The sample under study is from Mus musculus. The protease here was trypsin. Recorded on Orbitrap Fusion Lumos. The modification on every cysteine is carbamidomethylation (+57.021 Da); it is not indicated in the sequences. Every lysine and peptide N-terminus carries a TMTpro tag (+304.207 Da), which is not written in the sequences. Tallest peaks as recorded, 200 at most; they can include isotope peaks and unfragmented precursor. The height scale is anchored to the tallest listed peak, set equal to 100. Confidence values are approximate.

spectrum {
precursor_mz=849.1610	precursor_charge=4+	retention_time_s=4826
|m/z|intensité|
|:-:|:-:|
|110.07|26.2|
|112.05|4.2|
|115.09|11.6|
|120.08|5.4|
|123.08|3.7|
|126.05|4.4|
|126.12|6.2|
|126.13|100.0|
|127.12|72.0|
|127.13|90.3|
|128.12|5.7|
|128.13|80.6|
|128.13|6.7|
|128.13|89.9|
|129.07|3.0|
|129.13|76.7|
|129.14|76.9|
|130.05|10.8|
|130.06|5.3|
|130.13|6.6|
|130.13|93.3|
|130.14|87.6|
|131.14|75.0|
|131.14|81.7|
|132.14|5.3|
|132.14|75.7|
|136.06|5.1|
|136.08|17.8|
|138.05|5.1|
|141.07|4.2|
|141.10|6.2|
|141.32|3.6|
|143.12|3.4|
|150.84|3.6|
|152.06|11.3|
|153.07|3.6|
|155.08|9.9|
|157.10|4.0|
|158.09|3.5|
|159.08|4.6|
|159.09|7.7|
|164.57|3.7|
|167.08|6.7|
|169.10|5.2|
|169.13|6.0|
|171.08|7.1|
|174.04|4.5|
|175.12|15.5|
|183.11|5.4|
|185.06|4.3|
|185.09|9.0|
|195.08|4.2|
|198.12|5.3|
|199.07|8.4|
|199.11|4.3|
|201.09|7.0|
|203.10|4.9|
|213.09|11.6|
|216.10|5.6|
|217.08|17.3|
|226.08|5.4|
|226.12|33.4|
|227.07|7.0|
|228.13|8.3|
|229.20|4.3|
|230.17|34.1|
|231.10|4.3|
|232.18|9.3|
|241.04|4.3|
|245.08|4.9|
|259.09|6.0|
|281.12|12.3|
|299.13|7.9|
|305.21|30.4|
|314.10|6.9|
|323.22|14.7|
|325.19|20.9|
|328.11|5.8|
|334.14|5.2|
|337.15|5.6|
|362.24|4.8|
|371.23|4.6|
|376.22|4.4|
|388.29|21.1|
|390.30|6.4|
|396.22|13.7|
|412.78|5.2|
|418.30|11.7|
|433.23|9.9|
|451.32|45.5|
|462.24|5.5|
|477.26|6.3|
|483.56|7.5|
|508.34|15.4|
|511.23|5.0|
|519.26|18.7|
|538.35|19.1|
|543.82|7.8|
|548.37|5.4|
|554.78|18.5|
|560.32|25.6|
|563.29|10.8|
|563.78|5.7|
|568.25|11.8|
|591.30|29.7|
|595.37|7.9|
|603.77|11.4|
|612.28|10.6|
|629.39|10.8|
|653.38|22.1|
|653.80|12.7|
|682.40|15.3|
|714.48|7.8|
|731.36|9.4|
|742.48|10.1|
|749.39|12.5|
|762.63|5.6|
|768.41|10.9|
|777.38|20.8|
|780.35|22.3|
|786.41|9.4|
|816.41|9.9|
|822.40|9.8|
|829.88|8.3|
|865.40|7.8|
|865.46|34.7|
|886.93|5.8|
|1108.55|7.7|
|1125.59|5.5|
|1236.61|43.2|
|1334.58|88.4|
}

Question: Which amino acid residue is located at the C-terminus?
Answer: K = lysine.

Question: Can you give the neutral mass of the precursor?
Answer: A neutral mass of 3392.615 Da follows from (m/z − 1.00728) × 4.

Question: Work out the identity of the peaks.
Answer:
451.32: y_1 +K
538.35: y_2 +S
653.38: y_3 +D
768.41: y_4 +D
865.46: y_5 +P
433.23: y_5++
511.23: b_5++
568.25: b_6++ +N
603.77: b_7++ +A
1334.58: b_8 +Q
780.35: b_10++ +PQ
829.88: b_11++ +V
865.40: b_12++ +A
560.32: b_2-H3PO4
786.41: b_4-H3PO4
462.24: b_5-H3PO4++
519.26: b_6-H3PO4++
1108.55: b_7-H3PO4
554.78: b_7-H3PO4++
1236.61: b_8-H3PO4
731.36: b_10-H3PO4++
816.41: b_12-H3PO4++
281.12: internal-PSN-H2O
299.13: internal-PSN
325.19: internal-PQV
328.11: internal-PDD
371.23: internal-VALS
396.22: internal-PQVA
110.07: imm. H
159.09: imm. W
305.21: tag ion
126.12: reporter
126.13: reporter
127.12: reporter
127.13: reporter
128.12: reporter
128.13: reporter
128.13: reporter
128.13: reporter
129.13: reporter
129.14: reporter
130.13: reporter
130.13: reporter
130.14: reporter
131.14: reporter
131.14: reporter
132.14: reporter
132.14: reporter

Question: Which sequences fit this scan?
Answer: WS[+79.9663]PEHNAQPQVALSTEAPSNPDDSK
Certainty: 0.99

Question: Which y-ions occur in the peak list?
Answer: y1, y2, y3, y4 and y5.

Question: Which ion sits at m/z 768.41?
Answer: The ion observed at m/z 768.41 is y_4. It represents the last 4 residues (DDSK), charge 1+.

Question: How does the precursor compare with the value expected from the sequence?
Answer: Theoretical m/z 849.1616; mass error -0.7 ppm.